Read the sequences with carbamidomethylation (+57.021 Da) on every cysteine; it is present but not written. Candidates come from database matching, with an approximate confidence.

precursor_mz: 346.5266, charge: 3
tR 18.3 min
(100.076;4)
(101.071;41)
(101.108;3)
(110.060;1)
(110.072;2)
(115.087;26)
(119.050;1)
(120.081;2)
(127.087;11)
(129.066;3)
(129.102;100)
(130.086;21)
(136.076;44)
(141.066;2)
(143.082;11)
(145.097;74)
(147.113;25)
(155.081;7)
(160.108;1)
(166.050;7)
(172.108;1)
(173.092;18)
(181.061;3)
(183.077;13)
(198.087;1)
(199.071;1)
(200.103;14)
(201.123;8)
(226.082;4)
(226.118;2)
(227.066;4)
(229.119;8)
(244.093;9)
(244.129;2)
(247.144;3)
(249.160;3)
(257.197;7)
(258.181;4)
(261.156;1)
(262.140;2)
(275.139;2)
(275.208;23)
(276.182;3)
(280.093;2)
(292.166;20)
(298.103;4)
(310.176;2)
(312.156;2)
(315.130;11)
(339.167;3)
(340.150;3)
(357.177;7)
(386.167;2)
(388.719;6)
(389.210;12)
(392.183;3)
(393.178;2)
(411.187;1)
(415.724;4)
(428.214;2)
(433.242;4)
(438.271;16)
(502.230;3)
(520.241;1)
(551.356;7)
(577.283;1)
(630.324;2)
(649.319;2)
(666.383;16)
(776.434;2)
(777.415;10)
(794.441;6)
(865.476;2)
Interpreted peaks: y1 = 147.113 | y2 = 262.140 | y5 = 577.283 | b2 = 257.197 | b2++ = 129.102 | b7 = 776.434 | b7++ = 388.719 | y1-NH3 = 130.086 | y2-H2O = 244.129 | a1 = 101.108 | immonium F = 120.081
Candidates:
* KKFGVESDK: toss-up

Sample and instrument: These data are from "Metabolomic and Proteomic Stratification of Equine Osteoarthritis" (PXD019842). The origin of the sample is Equus caballus. Sample conditions: material: synovial fluid; extract: ProteoMiner depleted. Peptides were produced with trypsin as the protease. What were the spectra measured on? Q Exactive.